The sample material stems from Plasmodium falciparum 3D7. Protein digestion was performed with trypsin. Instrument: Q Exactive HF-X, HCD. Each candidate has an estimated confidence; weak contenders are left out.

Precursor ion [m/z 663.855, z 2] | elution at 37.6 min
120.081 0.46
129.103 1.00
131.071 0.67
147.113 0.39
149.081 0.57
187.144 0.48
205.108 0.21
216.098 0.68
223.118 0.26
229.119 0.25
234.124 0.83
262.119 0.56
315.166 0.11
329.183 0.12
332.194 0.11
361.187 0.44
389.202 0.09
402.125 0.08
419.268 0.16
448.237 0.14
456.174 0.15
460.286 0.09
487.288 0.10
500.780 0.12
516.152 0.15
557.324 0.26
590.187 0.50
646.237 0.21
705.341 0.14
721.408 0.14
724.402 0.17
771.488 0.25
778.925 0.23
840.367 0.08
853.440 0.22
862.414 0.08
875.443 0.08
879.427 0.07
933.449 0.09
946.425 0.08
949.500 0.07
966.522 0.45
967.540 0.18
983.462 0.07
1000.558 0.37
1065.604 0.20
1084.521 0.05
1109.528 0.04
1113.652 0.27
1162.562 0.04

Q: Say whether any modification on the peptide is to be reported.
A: No modifications to list.

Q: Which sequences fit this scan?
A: NFVLETYKNAK
Posterior probability: 99%
Other candidates: nothing close

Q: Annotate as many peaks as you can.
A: 129.103 -> y1-18 | 234.124 -> a2 | 262.119 -> b2 | 120.081 -> imm(F) | 966.522 -> y8 | 361.187 -> b3 | 147.113 -> y1 | 853.440 -> y7 | 1065.604 -> y9 | 724.402 -> y6 | 332.194 -> y3 | 315.166 -> y3-17 | 460.286 -> y4 | 949.500 -> y8-17